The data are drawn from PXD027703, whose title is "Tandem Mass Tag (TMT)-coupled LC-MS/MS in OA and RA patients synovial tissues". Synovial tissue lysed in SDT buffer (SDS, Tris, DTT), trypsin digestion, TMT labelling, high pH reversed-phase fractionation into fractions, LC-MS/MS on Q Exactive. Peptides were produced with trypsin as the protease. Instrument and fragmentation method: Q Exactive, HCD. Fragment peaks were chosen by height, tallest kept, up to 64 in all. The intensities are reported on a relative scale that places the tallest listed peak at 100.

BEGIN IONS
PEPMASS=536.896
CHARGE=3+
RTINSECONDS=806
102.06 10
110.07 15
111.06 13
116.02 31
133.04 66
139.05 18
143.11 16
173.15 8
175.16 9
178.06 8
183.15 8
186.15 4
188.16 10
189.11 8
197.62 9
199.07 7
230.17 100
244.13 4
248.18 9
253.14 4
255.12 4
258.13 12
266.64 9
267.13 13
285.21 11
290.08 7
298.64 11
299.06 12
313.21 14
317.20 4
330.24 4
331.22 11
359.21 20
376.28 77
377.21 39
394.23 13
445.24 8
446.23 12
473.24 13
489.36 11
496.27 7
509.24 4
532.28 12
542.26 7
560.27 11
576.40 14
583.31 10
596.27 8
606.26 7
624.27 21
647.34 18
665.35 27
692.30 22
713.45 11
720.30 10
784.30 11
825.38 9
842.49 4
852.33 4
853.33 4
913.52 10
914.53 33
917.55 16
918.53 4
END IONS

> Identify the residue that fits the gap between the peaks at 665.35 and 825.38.
For a gap of 160.03, the match is cysteine (C) with carbamidomethylation, with residue mass 160.03.

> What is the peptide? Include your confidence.
[TMT6plex]-M[Oxidation]C[Carbamidomethyl]SC[Carbamidomethyl]C[Carbamidomethyl]EC[Carbamidomethyl]K[TMT6plex] 99%

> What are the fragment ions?
102.06 (imm. E), 133.04 (imm. C(cam)), 230.17 (cleaved tag), 376.28 (y1), 377.21 (b1), 473.24 (b2-CH4SO), 509.24 (a2), 560.27 (b3-CH4SO), 596.27 (a3), 606.26 (b3-H2O), 624.27 (b3), 647.34 (y3-H2O), 665.35 (y3), 720.30 (b4-CH4SO), 784.30 (b4), 825.38 (y4)

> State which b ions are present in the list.
b1, b3 and b4.

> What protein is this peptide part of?
Collagen alpha-1(VI) chain (COL6A1, P12109), residues 603 to 610.

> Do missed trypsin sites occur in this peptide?
Zero.

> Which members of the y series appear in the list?
y1, y3 and y4.